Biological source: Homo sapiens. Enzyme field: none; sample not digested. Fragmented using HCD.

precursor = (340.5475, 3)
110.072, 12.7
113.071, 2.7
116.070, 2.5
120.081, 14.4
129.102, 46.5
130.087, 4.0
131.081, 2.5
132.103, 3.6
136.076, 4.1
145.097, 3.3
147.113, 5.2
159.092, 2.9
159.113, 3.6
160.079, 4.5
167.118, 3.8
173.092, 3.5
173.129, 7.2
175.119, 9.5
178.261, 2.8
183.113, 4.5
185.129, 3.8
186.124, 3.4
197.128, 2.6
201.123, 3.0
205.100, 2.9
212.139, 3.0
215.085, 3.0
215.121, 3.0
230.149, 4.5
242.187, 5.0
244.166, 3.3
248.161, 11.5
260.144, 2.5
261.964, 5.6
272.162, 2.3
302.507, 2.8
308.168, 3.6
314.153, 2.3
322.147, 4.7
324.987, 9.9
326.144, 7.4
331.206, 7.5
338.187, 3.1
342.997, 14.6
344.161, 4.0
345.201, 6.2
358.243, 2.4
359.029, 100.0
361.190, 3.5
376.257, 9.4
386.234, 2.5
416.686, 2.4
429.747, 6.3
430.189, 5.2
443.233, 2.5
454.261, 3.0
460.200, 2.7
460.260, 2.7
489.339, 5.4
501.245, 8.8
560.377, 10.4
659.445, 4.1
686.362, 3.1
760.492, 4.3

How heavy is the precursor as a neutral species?
First m/z − 1.00728, then × 3: 1018.621 Da.

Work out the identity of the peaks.
y1-H2O	129.10
y2	248.16
y5	560.38
y3	376.26
y4	489.34
y1	147.11
y2-H2O	230.15
y7	760.49
y6	659.45
y1-NH3	130.09
b3-NH3	344.16
b3	361.19
b4	460.26
b2	260.14
y2-NH3²⁺	116.07
b4-NH3	443.23
y3-H2O	358.24

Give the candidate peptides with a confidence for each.
1. KMTVALKTK: high, 99%

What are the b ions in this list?
b2, b3 and b4.

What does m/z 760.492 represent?
The peak at m/z 760.492 is the ion y7, which here means the last 7 residues (TVALKTK), charge 1+.

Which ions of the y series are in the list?
y1, y2, y3, y4, y5, y6 and y7.